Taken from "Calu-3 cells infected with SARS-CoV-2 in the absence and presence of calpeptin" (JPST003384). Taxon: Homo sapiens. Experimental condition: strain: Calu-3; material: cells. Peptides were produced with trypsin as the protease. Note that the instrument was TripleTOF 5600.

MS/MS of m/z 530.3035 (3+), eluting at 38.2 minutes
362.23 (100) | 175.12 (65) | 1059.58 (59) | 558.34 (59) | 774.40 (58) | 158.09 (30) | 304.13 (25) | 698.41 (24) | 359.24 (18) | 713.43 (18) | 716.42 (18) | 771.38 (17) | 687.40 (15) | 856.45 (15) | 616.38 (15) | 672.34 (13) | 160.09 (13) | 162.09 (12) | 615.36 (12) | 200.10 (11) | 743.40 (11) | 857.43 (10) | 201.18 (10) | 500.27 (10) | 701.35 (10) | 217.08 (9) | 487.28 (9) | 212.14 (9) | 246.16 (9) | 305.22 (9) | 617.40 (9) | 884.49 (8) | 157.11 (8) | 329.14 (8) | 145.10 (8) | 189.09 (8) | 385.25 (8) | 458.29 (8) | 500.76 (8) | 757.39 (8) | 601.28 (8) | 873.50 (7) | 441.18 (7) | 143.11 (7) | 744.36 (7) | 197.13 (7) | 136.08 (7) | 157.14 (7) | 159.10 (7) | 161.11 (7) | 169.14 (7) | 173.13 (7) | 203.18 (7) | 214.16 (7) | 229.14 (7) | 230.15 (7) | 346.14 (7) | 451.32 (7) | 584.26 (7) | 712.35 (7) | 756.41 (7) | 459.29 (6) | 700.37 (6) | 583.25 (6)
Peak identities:
175.12: y1
246.16: y2
359.24: y3
774.40: y7
362.23: b1
459.29: b2
558.34: b3
615.36: b4
716.42: b5
157.11: y1-H2O
756.41: y7-H2O
757.39: y7-NH3
856.45: y8-NH3
698.41: b5-H2O
197.13: int(PV)
Likeliest peptide: (itraq8)-GPVGTVSEAQLAR (firm)
Mods: an iTRAQ 8-plex tag on the N-terminus | Molecular formula: C61[13C]7H117N20[15N]O22 | Calculated monoisotopic mass: 1587.8887 Da | Error: -0.0 ppm | Bonds covered: 9 of 12 | Protein: Myoferlin (MYOF, Q9NZM1) | Protein positions: 168-180 | Residues whose order the peaks leave open: S7-Q10